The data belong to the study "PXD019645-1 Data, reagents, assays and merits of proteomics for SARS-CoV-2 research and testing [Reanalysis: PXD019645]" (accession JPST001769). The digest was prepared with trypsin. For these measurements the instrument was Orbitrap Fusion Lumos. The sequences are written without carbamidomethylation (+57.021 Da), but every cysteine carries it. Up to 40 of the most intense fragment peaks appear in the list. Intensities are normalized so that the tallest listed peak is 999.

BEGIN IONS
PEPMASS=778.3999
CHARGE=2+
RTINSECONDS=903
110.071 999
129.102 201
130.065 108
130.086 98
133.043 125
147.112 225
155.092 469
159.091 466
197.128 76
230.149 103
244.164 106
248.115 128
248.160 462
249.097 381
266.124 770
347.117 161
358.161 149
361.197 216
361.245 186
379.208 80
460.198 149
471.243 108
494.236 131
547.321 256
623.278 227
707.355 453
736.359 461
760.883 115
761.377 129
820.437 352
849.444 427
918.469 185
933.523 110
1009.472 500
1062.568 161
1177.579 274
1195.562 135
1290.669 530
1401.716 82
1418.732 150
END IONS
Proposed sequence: HQLDEIICWLTK
Confidence in the match: 99%
Modified residues: only the fixed ones; Mass error: -0.8 ppm; Explained intensity: 89%; Bond coverage: 11 of 11
Fragment assignments: 110.07: imm. H; 129.10: y1-H2O; 130.09: y1-NH3; 133.04: imm. C(cam); 147.11: y1; 159.09: imm. W; 230.15: y2-H2O; 248.12: b2-H2O; 248.16: y2; 249.10: b2-NH3; 266.12: b2; 347.12: int CW; 358.16: int LDE; 361.20: b3-H2O; 361.25: y3; 379.21: b3; 460.20: int ICW; 471.24: int LDEI; 494.24: b4; 547.32: y4; 623.28: b5; 707.36: y5; 736.36: b6; 820.44: y6; 849.44: b7; 933.52: y7; 1009.47: b8; 1062.57: y8; 1177.58: y9; 1195.56: b9; 1290.67: y10; 1401.72: y11-NH3; 1418.73: y11